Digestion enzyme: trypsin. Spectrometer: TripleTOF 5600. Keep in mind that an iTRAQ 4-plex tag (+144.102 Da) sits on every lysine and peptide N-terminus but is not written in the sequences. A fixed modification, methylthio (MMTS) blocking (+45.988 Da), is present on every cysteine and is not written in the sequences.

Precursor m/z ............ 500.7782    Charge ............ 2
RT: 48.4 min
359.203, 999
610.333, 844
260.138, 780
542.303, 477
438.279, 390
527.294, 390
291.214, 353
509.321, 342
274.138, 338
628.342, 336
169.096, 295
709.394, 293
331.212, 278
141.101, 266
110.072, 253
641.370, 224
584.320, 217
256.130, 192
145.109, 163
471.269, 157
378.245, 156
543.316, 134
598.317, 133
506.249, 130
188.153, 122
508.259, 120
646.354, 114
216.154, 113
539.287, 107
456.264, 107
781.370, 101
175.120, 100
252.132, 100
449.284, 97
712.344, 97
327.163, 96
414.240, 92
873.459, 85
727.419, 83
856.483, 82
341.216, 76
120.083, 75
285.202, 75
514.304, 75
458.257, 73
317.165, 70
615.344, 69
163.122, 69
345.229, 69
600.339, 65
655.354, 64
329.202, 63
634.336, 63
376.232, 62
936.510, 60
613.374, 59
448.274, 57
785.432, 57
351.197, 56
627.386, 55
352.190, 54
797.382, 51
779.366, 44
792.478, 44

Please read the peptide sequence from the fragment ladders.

For precursor m/z 500.7782 and charge 2+: neutral mass 999.542 Da.

Stepping through the b ions from the N-terminus, beginning from a proton (1.007):
b1 260.138: +259.131 = D with the terminal +144.10
b2 359.203: +99.065 = V
b3 456.264: +97.061 = P
b4 527.294: +71.030 = A
b5 628.342: +101.048 = T
b6 727.419: +99.077 = V
How far from the last b ion to MH+ minus water? 255.12 = residues not identified by this step

So far the sequence reads DVPATV<gap 255.12>, with masses in place of the unread parts.

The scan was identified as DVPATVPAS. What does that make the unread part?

255.12: PAS, 255.122 by calculation
The whole peptide comes to 999.536 Da, against 999.542 measured.

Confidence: 0.98
Annotation:
b2	359.203
b5-H2O	610.333
b1	260.138
b4	527.294
y3	274.138
b5	628.342
int(PA)	169.096
b6-H2O	709.394
a2	331.212
int(PA-CO)	141.101
y3-H2O	256.130
tag ion	145.109
b3	456.264
b6	727.419